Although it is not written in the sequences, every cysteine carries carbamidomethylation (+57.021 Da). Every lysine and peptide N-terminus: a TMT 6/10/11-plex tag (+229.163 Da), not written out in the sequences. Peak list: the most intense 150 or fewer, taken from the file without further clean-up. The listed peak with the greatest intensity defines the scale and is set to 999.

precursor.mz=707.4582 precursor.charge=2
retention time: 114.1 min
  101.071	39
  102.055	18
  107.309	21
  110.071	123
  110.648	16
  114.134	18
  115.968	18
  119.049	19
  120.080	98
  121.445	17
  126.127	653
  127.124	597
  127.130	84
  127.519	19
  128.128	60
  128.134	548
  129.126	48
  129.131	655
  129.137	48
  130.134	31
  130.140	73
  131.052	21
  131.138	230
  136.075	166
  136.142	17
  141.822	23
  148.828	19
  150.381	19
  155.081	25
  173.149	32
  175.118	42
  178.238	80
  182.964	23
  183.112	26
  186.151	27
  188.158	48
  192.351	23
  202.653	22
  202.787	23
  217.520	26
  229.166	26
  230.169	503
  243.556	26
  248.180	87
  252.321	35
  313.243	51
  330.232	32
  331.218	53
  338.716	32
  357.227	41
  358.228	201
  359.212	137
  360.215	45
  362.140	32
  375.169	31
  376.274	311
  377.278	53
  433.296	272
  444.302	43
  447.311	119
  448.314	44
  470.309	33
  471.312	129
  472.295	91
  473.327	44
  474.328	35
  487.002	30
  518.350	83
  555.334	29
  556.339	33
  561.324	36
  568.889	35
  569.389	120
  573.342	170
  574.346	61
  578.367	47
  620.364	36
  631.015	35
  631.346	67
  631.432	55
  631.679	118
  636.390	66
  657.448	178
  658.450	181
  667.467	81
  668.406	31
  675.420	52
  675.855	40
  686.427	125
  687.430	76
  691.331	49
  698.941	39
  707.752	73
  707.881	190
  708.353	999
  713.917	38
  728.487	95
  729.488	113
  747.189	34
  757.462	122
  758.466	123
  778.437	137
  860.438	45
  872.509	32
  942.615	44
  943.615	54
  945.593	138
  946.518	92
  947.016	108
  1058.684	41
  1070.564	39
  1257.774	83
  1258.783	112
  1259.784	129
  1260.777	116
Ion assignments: y1 +K at 376.27 | y2 +A at 447.31 | y4 +PL at 657.45 | y5 +A at 728.49 | y7 +TI at 942.62 | b1 +E at 359.21 | b2 +I at 472.30 | b3 +T at 573.34 | b4 +I at 686.43 | b5 +A at 757.46 | b3-H2O at 555.33 | a1 at 331.22 | a2 at 444.30 | prec-NH3++ at 698.94 | Imm-E at 102.06 | tag ion at 230.17 | reporter at 126.13 | reporter at 127.12 | reporter at 127.13 | reporter at 128.13 | reporter at 128.13 | reporter at 129.13 | reporter at 129.13 | reporter at 129.14 | reporter at 130.13 | reporter at 130.14 | reporter at 131.14 | b1 M+1 at 360.22 | y1 M+1 at 377.28 | y2 M+1 at 448.31 | b3 M+1 at 574.35 | b4 M+1 at 687.43
Ranking:
  EITIAPLAK (99%)
Elemental formula: C60[13C]8H118N12[15N]2O17; Explained intensity: 47%; Bonds covered: 7 of 8; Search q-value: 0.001; Measured neutral mass: 1412.902 Da; Stretches of unproven order: P6-L7

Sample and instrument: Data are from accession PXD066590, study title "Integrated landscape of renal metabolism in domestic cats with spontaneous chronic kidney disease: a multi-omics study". The sample was obtained from Felis catus. Sample conditions: material: kidney cortex. enzyme=trypsin. Source instrument: Orbitrap Fusion Lumos.